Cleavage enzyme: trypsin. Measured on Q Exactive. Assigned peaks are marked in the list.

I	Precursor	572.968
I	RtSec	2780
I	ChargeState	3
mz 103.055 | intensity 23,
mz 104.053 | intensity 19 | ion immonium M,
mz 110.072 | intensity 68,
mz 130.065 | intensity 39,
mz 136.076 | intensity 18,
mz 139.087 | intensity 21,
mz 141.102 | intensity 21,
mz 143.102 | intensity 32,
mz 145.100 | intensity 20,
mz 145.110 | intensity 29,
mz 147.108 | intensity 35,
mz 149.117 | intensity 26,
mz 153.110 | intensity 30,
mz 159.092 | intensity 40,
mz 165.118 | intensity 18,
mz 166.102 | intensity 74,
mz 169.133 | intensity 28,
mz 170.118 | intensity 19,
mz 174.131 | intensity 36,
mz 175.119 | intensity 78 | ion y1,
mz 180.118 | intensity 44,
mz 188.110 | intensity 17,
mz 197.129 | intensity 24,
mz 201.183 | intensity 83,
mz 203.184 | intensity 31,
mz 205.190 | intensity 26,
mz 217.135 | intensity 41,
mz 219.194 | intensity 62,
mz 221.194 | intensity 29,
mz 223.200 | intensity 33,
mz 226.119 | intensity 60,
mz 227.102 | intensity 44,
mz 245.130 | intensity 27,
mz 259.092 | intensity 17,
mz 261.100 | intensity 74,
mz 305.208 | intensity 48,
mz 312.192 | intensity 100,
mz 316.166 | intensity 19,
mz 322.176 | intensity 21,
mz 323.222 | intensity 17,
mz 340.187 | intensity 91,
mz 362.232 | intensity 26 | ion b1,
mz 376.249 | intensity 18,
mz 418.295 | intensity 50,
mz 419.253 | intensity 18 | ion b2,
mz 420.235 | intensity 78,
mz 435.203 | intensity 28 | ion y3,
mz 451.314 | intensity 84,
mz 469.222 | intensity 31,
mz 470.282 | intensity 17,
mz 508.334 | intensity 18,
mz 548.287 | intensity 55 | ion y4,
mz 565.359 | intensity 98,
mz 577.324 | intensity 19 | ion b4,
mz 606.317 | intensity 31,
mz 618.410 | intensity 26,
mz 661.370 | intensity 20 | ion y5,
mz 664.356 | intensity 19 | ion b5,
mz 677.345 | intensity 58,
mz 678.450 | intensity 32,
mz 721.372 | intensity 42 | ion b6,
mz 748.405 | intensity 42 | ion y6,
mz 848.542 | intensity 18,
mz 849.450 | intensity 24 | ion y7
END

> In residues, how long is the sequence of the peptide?
It contains 14 residues.

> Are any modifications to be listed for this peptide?
Modified: yes (an iTRAQ 8-plex tag on the N-terminus).

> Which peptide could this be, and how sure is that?
[+304.2054]-GGTGSGFTSLLMER
P(correct): 0.99
Other contenders: none